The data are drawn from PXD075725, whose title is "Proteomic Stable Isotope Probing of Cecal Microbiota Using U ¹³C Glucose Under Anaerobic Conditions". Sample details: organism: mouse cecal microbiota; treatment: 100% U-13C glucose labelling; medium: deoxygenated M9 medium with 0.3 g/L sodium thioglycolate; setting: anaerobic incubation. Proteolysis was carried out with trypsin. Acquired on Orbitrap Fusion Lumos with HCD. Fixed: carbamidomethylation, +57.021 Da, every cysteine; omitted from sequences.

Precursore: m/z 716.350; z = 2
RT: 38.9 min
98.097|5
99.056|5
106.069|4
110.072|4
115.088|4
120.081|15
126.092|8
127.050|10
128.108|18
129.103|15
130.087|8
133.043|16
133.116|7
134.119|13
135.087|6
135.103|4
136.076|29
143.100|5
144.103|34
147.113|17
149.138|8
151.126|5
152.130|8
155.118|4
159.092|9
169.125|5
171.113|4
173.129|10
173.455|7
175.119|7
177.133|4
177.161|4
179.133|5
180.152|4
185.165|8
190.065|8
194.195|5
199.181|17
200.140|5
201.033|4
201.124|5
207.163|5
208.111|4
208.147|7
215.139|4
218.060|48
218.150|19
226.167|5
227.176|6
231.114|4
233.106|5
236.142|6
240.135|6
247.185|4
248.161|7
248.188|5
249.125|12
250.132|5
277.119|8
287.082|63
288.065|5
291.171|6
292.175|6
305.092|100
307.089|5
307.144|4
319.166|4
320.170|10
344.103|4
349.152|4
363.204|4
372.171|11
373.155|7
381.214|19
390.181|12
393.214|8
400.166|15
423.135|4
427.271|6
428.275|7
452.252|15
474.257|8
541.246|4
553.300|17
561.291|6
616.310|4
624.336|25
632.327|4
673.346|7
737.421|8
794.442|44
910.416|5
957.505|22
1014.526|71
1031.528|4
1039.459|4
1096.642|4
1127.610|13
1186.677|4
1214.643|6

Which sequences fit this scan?
CGSIGYGIATAYAK
How sure: 99%

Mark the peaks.
147.113 y(1); 218.150 y(2); 381.214 y(3); 452.252 y(4); 553.300 y(5); 624.336 y(6); 737.421 y(7); 794.442 y(8); 957.505 y(9); 1014.526 y(10); 1127.610 y(11); 1214.643 y(12); 218.060 b(2); 305.092 b(3); 129.103 y(1)-H2O; 130.087 y(1)-NH3; 200.140 y(2)-H2O; 201.124 y(2)-NH3; 363.204 y(3)-H2O; 287.082 b(3)-H2O; 400.166 b(4)-H2O; 133.043 a(1); 190.065 a(2); 171.113 int IG; 136.076 imm. Y